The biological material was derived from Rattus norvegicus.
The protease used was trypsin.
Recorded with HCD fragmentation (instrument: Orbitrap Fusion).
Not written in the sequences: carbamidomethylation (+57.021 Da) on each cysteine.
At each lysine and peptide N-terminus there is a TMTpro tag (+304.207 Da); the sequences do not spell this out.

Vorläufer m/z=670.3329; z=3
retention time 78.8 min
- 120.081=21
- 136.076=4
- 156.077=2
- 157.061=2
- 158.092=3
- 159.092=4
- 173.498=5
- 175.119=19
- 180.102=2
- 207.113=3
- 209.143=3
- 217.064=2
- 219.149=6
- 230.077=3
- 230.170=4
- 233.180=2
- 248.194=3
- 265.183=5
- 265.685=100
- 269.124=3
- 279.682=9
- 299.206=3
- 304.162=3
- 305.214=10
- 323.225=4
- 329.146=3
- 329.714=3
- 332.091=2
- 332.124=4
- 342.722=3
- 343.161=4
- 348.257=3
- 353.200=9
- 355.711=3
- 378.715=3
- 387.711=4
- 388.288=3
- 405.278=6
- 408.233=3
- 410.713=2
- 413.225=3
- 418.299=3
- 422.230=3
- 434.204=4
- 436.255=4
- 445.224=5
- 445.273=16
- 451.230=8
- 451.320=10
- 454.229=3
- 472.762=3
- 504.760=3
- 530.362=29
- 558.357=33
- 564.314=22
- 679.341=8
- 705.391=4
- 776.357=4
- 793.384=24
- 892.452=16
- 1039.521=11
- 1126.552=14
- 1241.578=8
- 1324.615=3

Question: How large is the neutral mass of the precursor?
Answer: Using (m/z − 1.00728) × 3, the mass is 2007.977 Da.

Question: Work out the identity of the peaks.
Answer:
175.119,y1+
304.162,y2+
451.230,y3+
564.314,y4+
679.341,y5+
793.384,y6+
892.452,y7+
1039.521,y8+
1126.552,y9+
158.092,y1-NH3+
434.204,y3-NH3+
776.357,y6-NH3+
445.273,b2-CH4SO+
558.357,b3-CH4SO+
705.391,b4-CH4SO+
329.146,internal-VND
343.161,internal-NDI
120.081,Imm-F
305.214,whole tag

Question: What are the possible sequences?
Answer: M(+15.99)GIM(+15.99)NSFVNDIFER, probability 0.99

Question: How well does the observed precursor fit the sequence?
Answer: Expected m/z 670.3312; deviation +2.5 ppm.

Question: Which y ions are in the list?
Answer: y1, y2, y3, y4, y5, y6, y7, y8 and y9.